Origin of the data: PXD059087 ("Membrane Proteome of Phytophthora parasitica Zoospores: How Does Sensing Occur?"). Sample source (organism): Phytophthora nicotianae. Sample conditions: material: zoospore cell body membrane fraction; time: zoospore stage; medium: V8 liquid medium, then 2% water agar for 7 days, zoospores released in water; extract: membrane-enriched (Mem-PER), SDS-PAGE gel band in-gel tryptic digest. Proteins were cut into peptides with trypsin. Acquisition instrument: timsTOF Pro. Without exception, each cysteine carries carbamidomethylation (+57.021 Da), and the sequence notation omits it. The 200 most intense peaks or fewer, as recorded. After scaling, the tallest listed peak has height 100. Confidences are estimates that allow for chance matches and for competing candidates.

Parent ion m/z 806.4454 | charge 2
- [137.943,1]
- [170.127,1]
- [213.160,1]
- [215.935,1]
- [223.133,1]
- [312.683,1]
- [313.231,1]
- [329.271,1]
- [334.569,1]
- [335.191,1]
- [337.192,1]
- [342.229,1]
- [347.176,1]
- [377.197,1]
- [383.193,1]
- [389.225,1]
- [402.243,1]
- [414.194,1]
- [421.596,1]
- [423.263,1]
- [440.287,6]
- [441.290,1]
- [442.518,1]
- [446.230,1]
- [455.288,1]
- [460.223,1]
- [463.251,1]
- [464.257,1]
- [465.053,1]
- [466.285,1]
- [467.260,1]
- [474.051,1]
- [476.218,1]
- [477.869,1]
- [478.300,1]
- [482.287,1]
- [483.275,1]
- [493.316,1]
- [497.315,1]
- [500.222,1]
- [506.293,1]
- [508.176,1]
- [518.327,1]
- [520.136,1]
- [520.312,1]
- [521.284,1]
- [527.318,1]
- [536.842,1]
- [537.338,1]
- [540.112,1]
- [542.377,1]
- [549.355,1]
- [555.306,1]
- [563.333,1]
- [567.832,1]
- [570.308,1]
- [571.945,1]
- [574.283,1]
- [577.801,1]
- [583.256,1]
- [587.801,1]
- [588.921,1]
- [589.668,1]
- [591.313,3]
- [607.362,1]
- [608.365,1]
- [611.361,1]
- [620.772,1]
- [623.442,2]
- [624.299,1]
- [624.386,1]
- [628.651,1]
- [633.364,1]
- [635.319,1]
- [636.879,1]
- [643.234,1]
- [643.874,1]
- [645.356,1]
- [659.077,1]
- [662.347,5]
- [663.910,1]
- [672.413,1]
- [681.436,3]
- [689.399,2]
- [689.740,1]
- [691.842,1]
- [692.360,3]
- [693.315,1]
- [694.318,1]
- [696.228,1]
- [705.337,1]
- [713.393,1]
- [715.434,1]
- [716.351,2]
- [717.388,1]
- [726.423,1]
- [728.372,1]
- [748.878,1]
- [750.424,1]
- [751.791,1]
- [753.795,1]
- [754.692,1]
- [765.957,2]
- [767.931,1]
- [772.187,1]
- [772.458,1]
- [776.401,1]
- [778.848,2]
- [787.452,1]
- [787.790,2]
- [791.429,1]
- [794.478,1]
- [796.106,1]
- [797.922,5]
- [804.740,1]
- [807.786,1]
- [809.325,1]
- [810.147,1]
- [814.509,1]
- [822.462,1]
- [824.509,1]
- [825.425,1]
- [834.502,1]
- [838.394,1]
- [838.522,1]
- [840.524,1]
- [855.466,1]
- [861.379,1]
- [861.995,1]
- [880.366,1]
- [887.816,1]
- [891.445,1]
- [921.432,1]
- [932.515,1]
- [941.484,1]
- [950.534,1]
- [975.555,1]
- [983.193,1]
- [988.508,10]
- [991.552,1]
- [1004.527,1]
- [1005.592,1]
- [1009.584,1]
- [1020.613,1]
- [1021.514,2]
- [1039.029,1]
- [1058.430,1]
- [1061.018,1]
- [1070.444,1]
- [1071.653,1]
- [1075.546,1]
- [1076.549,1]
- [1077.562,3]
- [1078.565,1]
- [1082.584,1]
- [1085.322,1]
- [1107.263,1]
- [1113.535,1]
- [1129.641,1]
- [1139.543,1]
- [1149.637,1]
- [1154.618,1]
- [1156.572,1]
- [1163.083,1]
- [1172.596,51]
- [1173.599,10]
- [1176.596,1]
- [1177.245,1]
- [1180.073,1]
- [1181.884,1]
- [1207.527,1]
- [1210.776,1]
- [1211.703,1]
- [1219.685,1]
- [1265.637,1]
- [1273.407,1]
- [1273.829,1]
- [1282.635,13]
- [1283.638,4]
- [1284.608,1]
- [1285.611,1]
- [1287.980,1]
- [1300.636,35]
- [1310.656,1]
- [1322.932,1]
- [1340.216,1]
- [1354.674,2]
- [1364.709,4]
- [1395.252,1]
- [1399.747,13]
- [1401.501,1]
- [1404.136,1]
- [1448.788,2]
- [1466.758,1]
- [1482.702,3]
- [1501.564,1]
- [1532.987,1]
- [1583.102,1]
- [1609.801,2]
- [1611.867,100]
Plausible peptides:
1. VLVQPSPTQAGAQTSK | 0.90
Modified residues: none
Formula: C69H118N20O24
Calculated mass: 1610.8628 Da
Precursor mass error: +8.3 ppm
Bond coverage: 11 of 15
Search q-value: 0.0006
Observed mass: 1610.876 Da
Residues whose order the peaks leave open: V1-L2, G11-A12, T14-K16
Labelled peaks: 213.16 is b_2 | 335.19 is y_3 | 383.19 is int. PSPT | 423.26 is b_4-17 | 440.29 is b_4 | 441.29 is b_4 isotope | 446.23 is y_9^2+ | 463.25 is y_4 | 464.26 is y_4 isotope | 520.31 is b_5-17 | 537.34 is b_5 | 574.28 is y_6-17 | 577.80 is y_12-18^2+ | 591.31 is y_6 | 662.35 is y_7 | 691.84 is y_14-17^2+ | 794.48 is a_8 | 797.92 is precursor-17^2+ | 822.46 is b_8 | 891.45 is y_9 | 932.52 is b_9-18 | 950.53 is b_9 | 988.51 is y_10 | 1004.53 is b_10-17 | 1075.55 is y_11 | 1076.55 is y_11 isotope | 1149.64 is b_12 | 1172.60 is y_12 | 1173.60 is y_12 isotope | 1282.64 is y_13-18 | 1283.64 is y_13-18 isotope | 1300.64 is y_13 | 1611.87 is precursor